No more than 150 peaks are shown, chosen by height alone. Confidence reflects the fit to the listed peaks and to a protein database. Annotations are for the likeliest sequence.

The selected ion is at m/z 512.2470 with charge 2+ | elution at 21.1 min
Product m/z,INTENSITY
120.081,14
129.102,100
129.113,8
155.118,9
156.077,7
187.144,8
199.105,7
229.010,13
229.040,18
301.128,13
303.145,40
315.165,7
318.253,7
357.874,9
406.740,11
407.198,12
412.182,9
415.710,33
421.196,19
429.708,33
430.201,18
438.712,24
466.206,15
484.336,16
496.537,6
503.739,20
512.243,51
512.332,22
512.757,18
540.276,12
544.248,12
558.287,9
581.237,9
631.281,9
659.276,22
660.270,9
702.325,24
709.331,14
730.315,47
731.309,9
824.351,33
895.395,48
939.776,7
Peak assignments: 303.145 = y2, 466.206 = y3, 581.237 = y4, 709.331 = y5, 824.351 = y6, 895.395 = y7, 315.165 = b3, 558.287 = b5, 429.708 = b7^2, 540.276 = b5-H2O, 421.196 = b7-NH3^2, 503.739 = precursor-NH3^2, 544.248 = int. KDYH, 120.081 = imm. F
First choice: KADKDYHF (very high)
Chemical formula: C47H66N12O14
Precursor error: -2.6 ppm
Matched intensity: 34%
Source protein: Nucleophosmin (NPM1, P06748)
Taxon: Homo sapiens
Observed mass: 1022.479 Da
Order taken from the database: none

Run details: The biological source of the sample is Homo sapiens. Experimental condition: material: frontal cortex; clinical group: Alzheimer's disease. Digestion of the proteins employed Lys-N. Tandem mass spectra were obtained on Orbitrap Eclipse by means of HCD fragmentation.